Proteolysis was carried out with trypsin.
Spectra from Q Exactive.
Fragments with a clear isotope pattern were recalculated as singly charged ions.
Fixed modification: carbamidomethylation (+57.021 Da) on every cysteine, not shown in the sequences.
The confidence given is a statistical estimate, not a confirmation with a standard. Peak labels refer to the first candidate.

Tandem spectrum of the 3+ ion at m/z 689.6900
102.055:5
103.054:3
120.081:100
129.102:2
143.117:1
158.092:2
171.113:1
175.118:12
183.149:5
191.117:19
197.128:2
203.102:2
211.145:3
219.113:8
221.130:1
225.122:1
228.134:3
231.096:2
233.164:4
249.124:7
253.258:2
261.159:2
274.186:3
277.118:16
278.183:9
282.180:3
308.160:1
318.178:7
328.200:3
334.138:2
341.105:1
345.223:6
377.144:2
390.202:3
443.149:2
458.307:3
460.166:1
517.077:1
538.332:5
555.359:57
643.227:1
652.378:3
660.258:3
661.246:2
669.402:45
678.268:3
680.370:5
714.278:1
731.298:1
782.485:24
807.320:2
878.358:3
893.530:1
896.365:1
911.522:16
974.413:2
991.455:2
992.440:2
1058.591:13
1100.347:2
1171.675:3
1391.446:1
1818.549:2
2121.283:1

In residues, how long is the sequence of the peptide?
It contains 18 residues.

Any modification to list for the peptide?
Modifications to report: none.

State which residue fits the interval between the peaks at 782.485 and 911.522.
Observed difference: 129.037. Matching residue: glutamate (E). Residue mass: 129.043.

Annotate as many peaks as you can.
175.118 = y1 +R, 274.186 = y2 +V, 345.223 = y3 +A, 458.307 = y4 +L, 555.359 = y5 +P, 278.183 = y5++, 669.402 = y6 +N, 782.485 = y7 +I, 911.522 = y8 +E, 1058.591 = y9 +F, 1171.675 = y10 +L, 219.113 = b2 +AF, 678.268 = b6, 896.365 = b8 +FA, 158.092 = y1-NH3, 328.200 = y3-NH3, 538.332 = y5-NH3, 652.378 = y6-NH3, 660.258 = b6-H2O, 661.246 = b6-NH3, 807.320 = b7-H2O, 878.358 = b8-H2O, 991.455 = b9-H2O, 992.440 = b9-NH3, 191.117 = a2, 143.117 = int AV-CO, 171.113 = int AV, 183.149 = int PL-CO, 203.102 = int TE-CO, 211.145 = int PL, 221.130 = int FT-CO, 228.134 = int IN, 231.096 = int TE, 233.164 = int LF-CO, 249.124 = int FT, 261.159 = int LF, 277.118 = int FE, 282.180 = int PLA, 334.138 = int DFA, 377.144 = int NDF, 390.202 = int LFE, 460.166 = int TEND, 102.055 = imm. E, 120.081 = imm. F

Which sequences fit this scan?
AFTENDFALFEINPLAVR
Confidence: 99%

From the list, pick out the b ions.
b2, b6 and b8.

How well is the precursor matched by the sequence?
By calculation the m/z is 689.6897, which means an error of +0.4 ppm.